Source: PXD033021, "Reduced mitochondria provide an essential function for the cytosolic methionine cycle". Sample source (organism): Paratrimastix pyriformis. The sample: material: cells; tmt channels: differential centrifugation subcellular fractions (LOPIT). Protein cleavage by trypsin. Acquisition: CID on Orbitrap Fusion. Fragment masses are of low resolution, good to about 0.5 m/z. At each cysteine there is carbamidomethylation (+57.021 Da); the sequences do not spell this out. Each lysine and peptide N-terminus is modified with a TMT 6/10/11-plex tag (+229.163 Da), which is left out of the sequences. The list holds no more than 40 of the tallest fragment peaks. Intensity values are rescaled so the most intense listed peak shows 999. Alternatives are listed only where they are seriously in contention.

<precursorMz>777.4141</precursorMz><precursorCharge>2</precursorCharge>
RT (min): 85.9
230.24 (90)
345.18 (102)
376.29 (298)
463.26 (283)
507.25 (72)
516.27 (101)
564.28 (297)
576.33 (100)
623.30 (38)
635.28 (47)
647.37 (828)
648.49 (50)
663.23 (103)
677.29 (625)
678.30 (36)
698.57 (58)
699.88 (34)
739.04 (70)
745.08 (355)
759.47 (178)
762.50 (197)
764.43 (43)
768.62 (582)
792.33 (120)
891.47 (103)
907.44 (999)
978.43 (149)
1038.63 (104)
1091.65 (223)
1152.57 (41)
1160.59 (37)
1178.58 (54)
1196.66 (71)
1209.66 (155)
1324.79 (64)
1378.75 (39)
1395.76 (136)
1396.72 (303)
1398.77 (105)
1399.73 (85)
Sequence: DGNFEDAISK
Confidence: 99%
Modified residues: only the fixed ones; Calculated monoisotopic mass: 1552.8139 Da; Error: -0.2 ppm; Bond coverage: 9 of 9; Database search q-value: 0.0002; From protein: Tetratricopeptide repeat protein (PAPYR_4549, A0ABQ8UJU3); Protein's organism: Paratrimastix pyriformis; Stretches of unproven order: none
Fragment assignments: b6 (907.44); y4 (647.37); precursor-H2O++ (768.62); y1 (376.29); y2 (463.26); b8 (1091.65); y5 (762.50); y9 (1209.66); b7 (978.43); b5 (792.33); y7 (1038.63); y6 (891.47); b4 (663.23); b1 (345.18); b3 (516.27); y3 (576.33); b9 (1178.58); y4 13C (648.49); a4 (635.28); a5 (764.43); y8 (1152.57); b9-H2O (1160.59)